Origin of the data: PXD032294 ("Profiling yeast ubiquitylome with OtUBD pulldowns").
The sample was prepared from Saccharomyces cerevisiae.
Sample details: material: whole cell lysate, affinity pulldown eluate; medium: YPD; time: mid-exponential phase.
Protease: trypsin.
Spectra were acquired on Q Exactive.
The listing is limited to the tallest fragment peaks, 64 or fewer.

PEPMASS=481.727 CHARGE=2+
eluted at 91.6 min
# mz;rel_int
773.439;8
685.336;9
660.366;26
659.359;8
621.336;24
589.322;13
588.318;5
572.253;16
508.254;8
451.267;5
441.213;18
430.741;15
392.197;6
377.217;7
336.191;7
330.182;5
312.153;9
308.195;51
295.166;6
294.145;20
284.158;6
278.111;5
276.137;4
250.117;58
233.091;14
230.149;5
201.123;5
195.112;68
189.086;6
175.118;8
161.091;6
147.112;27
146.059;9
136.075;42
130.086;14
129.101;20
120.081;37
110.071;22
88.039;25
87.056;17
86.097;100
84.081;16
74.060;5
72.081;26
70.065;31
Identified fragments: y_1 +K (147.11); y_2 +M[+15.9949] (294.15); y_3 +F (441.21); y_4 +M (572.25); y_5 +L (685.34); b_2 +NY (278.11); y_1-18 (129.10); y_1-17 (130.09); y_2-64 (230.15); y_2-18 (276.14); y_3-64 (377.22); y_4-64 (508.25); y_5-64 (621.34); a_1 (87.06); a_2 (250.12); internal LMF (392.20); immonium K-17 (84.08); immonium L/I (86.10); immonium F (120.08); immonium Y (136.08)
Plausible peptides: {"NYLMFM[+15.9949]K": "confident"}
Mods: oxidation on M6
Molecular formula: C44H67N9O11S2
Monoisotopic mass: 961.4401 Da
Share of listed intensity explained: 54%
Bond coverage: 5 of 6
Organism: Saccharomyces cerevisiae